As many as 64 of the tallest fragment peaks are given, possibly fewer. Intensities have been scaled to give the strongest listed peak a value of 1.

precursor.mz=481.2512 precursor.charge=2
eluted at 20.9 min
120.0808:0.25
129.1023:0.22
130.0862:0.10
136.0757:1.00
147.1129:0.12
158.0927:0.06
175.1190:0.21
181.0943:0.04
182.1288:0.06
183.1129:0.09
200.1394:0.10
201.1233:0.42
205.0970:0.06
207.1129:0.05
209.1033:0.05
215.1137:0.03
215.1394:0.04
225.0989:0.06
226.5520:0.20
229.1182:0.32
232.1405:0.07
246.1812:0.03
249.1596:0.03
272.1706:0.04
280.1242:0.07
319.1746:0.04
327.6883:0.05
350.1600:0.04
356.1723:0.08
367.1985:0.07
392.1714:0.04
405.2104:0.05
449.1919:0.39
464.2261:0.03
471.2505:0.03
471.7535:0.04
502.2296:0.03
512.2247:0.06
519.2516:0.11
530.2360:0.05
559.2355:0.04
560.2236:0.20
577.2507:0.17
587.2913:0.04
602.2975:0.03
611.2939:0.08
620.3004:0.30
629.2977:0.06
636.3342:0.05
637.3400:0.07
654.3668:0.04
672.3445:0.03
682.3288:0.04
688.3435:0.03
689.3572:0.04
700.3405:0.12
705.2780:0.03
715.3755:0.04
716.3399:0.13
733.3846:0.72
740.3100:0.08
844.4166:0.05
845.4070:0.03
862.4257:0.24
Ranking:
* VELTNTER	very strong
Modifications: none; Intensity explained: 36%; Bonds covered: 6 of 7; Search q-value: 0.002; From protein: Galactose-1-phosphate uridylyltransferase (Ferpe_0845, H9UBR8); Position in protein: 219-226; Peptide ends: one end was not made by the enzyme
Assignments:
120.0808:0.25 [?]
129.1023:0.22 [?]
130.0862:0.10 [?]
136.0757:1.00 [?]
147.1129:0.12 [?]
158.0927:0.06 [y1-NH3]
175.1190:0.21 [y1]
181.0943:0.04 [?]
182.1288:0.06 [?]
183.1129:0.09 [?]
200.1394:0.10 [?]
201.1233:0.42 [a2]
205.0970:0.06 [?]
207.1129:0.05 [?]
209.1033:0.05 [?]
215.1137:0.03 [?]
215.1394:0.04 [?]
225.0989:0.06 [?]
226.5520:0.20 [?]
229.1182:0.32 [b2]
232.1405:0.07 [?]
246.1812:0.03 [?]
249.1596:0.03 [?]
272.1706:0.04 [?]
280.1242:0.07 [?]
319.1746:0.04 [?]
327.6883:0.05 [?]
350.1600:0.04 [?]
356.1723:0.08 [?]
367.1985:0.07 [y6²⁺]
392.1714:0.04 [?]
405.2104:0.05 [y3]
449.1919:0.39 [?]
464.2261:0.03 [?]
471.2505:0.03 [?]
471.7535:0.04 [?]
502.2296:0.03 [y4-NH3]
512.2247:0.06 [?]
519.2516:0.11 [y4]
530.2360:0.05 [?]
559.2355:0.04 [?]
560.2236:0.20 [?]
577.2507:0.17 [?]
587.2913:0.04 [?]
602.2975:0.03 [?]
611.2939:0.08 [?]
620.3004:0.30 [y5]
629.2977:0.06 [?]
636.3342:0.05 [?]
637.3400:0.07 [?]
654.3668:0.04 [?]
672.3445:0.03 [?]
682.3288:0.04 [?]
688.3435:0.03 [?]
689.3572:0.04 [?]
700.3405:0.12 [?]
705.2780:0.03 [?]
715.3755:0.04 [y6-H2O]
716.3399:0.13 [?]
733.3846:0.72 [y6]
740.3100:0.08 [?]
844.4166:0.05 [y7-H2O]
845.4070:0.03 [y7-NH3]
862.4257:0.24 [y7]

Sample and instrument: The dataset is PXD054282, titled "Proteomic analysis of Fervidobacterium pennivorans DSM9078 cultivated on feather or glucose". Sample organism: Fervidobacterium pennivorans DSM 9078. Conditions of this sample: strain: DSM 9078; genome: CP003260. Proteolytic enzyme: trypsin. MS used: Orbitrap Exploris 480.